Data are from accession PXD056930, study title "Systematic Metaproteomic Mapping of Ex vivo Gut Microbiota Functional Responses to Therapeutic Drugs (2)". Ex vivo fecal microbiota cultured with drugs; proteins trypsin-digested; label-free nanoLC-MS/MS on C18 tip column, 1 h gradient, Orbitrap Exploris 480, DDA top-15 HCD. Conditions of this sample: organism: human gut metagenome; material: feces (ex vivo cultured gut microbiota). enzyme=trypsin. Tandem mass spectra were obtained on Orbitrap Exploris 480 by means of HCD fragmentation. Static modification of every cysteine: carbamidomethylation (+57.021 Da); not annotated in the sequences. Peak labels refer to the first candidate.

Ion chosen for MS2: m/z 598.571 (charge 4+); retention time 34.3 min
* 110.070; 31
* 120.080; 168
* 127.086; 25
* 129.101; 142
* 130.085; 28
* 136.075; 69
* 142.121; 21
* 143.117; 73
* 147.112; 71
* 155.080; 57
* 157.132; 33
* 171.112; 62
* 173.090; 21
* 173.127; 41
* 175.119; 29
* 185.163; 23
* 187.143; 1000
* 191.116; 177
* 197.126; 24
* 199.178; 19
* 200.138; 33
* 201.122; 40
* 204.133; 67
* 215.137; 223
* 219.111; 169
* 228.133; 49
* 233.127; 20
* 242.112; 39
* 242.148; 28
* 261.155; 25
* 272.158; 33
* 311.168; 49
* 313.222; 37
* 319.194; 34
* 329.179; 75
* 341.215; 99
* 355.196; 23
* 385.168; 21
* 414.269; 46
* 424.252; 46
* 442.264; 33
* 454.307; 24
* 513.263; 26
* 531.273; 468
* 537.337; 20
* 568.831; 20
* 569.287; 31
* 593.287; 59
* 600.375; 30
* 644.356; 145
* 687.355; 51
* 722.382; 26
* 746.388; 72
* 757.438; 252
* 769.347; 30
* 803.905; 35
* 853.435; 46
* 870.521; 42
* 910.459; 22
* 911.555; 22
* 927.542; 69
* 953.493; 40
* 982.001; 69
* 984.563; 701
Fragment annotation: y1 +K = 147.112, y2 +G = 204.133, y5 +PYE = 593.287, y10^2+ = 569.287, y13^2+ +TRP = 746.388, y14^2+ +D = 803.905, y15^2+ +V = 853.435, y17^2+ +SL = 953.493, y18^2+ +G = 982.001, y19^3+ +P = 687.355, b2 +AF = 219.111, y1-H2O = 129.101, y1-NH3 = 130.085, a2 = 191.116, int(PGS) = 242.112, int(LPGS) = 355.196, imm. F = 120.080, imm. Y = 136.075
First choice: AFLPGSLVDTRPVKDTTPYEGK
Est. probability: 0.99
Alternatives: none
PTMs: none
Elemental formula: C108H171N27O34
Calculated monoisotopic mass: 2390.2482 Da
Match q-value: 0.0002
Neutral mass: 2390.255 Da
Stretches of unproven order: A1-F2, S6-L7, T10-P12, V13-T17, P18-E20